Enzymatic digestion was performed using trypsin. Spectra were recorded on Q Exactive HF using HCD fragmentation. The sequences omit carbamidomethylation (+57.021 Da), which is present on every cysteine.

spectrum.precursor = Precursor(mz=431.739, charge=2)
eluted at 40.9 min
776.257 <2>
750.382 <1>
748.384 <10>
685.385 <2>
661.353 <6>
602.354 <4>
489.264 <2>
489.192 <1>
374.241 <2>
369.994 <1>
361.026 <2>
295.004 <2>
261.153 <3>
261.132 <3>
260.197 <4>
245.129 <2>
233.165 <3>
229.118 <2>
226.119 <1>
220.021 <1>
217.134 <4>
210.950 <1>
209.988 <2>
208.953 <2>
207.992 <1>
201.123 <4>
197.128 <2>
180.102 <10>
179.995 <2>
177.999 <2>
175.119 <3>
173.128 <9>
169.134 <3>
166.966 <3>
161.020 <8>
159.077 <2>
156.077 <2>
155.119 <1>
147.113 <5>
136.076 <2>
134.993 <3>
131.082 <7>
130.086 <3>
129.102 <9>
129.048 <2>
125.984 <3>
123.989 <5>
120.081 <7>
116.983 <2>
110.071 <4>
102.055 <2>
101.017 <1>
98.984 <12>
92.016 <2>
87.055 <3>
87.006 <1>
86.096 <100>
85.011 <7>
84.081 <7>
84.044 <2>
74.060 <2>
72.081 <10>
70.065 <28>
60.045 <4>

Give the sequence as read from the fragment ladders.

The precursor at m/z 431.739, charge 2+, has a neutral mass of 861.463 Da.

Start at 19.018 (water plus a proton) and follow the y series from the C-terminus:
y1 147.113: +128.095 = K
y2 261.153: +114.040 = N
y3 374.241: +113.088 = L/I
y4 489.264: +115.023 = D
y5 602.354: +113.090 = L/I
From the last y ion to the whole peptide (MH+): 260.12 = a gap (could be L/I + M(+15.99), or P + Y, in either order)

That gives [260.12]LDLNK; these steps do not settle the rest. L is written for L/I.

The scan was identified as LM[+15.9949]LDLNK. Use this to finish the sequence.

The gap of 260.12 is LM[+15.9949], calculated 260.119.
Calculated mass 861.463 Da; observed 861.463 Da.

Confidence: 0.99
Assignments:
84.08  imm(K-NH3)
86.10  imm(L/I)
87.06  imm(N)
129.10  y1-H2O
130.09  y1-NH3
147.11  y1
197.13  b2-CH4SO
261.13  b2
261.15  y2
374.24  y3
489.26  y4
602.35  y5
685.39  y6-CH4SO